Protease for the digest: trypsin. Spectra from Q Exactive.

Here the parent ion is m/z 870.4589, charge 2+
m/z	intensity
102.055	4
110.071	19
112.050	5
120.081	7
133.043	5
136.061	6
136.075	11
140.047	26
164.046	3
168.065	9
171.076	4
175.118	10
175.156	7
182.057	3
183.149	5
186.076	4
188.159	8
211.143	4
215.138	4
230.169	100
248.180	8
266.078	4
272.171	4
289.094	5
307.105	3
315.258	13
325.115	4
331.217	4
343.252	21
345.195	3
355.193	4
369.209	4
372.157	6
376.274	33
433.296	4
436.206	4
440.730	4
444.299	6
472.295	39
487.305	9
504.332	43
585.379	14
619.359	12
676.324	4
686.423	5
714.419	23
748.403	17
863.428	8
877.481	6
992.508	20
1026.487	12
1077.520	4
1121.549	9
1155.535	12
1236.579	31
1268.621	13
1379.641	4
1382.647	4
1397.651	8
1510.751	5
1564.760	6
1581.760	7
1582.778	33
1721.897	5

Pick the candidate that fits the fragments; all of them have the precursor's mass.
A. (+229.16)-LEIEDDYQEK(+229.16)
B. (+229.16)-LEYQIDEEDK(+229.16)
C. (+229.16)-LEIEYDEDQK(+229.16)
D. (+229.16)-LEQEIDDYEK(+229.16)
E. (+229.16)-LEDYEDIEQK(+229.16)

The answer is C, (+229.16)-LEIEYDEDQK(+229.16). Number of matched b and y ions: 9 for A, 5 for B, 17 for C, 5 for D and 7 for E.

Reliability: confident, 99%
Ions assigned: 230.169 [whole tag], 504.332 [y2], 472.295 [b2], 376.274 [y1], 1236.579 [b8], 714.419 [b4], 343.252 [b1], 992.508 [b6], 748.403 [y4], 585.379 [b3], 315.258 [a1], 1268.621 [y8], 619.359 [y3], 1155.535 [y7], 1026.487 [y6], 136.075 [Y immonium], 1121.549 [b7], 487.305 [y2-NH3], 863.428 [y5], 1397.651 [y9], 877.481 [b5], 444.299 [a2], 686.423 [a4], 102.055 [E immonium], 1379.641 [y9-H2O]